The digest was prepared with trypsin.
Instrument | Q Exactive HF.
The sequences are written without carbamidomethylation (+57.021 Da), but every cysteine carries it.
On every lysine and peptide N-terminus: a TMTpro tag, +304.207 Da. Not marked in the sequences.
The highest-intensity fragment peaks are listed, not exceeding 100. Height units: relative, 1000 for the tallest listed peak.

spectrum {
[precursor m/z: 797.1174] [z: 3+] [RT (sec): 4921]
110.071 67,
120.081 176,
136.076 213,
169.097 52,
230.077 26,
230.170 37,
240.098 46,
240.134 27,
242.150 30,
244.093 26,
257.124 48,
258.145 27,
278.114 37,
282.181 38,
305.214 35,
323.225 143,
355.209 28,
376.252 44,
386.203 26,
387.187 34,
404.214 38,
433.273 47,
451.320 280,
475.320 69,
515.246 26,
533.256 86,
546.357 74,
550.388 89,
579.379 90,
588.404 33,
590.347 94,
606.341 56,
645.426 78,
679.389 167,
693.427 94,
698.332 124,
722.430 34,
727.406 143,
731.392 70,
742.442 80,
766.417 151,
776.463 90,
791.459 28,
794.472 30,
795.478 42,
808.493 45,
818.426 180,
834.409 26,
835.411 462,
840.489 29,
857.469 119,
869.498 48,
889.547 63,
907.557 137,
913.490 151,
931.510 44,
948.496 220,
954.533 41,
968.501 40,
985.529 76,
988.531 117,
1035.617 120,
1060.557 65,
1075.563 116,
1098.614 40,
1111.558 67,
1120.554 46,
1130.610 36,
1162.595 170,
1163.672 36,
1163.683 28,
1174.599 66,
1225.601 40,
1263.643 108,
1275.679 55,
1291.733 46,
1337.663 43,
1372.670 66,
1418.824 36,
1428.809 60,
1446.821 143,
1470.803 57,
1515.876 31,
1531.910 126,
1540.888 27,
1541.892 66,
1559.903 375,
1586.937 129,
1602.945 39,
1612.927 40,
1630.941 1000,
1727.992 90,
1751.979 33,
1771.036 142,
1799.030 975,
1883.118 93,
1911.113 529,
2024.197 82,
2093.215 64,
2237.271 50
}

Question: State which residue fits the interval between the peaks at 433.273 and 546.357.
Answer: Spacing 113.084 -> leucine or isoleucine (L/I), residue mass 113.084.

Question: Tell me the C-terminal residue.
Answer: K, that is, lysine.

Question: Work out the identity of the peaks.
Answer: y1 451.320, y2 579.379, y3 742.442, y4 857.469, y5 985.529, y6 1098.614, b1 433.273, b2 546.357, b3 693.427, b4 794.472, b5 907.557, b6 1035.617, b7 1163.672, b8 1291.733, y5-NH3 968.501, y12-H2O^2 913.490, b4-H2O 776.463, b5-H2O 889.547, imm(F) 120.081, imm(Y) 136.076, cleaved tag 305.214

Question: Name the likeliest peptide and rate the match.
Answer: QIFTLQQQLQDYQK (confidence 99%)

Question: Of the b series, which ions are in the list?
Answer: b1, b2, b3, b4, b5, b6, b7 and b8.

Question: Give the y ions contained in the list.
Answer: y1, y2, y3, y4, y5 and y6.

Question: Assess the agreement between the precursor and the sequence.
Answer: Referenced to the computed m/z of 797.1172, the error is +0.2 ppm.